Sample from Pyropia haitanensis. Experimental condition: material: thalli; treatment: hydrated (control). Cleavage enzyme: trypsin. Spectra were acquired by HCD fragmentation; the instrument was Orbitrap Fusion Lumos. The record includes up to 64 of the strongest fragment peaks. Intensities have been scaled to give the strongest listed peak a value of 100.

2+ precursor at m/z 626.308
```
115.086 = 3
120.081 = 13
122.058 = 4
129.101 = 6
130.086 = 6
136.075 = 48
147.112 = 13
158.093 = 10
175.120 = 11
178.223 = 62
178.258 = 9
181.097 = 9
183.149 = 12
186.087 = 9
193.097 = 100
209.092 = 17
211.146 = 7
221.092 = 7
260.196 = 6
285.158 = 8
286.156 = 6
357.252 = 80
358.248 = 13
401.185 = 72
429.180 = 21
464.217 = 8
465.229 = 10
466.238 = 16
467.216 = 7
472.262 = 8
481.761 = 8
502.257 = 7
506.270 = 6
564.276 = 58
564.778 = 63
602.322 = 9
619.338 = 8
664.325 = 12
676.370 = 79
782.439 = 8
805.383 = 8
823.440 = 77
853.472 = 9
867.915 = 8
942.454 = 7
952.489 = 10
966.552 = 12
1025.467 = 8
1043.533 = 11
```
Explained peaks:
imm. F: 120.08
y1-H2O: 129.10
y1-NH3: 130.09
imm. Y: 136.08
y1: 147.11
a2: 181.10
b2: 209.09
y2: 260.20
y3: 357.25
a4: 401.19
b4: 429.18
y5-NH3: 602.32
y5: 619.34
y6: 676.37
y7: 823.44
y9: 1043.53
Proposed peptide: (pyro)-QPGYFGFDPLK
Confidence in the match: near certain, 99%
Alternatives: -
Chemical formula: C62H82N12O16 | Calculated monoisotopic mass: 1250.5972 Da | Share of listed intensity explained: 47% | Backbone bonds with an ion: 7 of 10 | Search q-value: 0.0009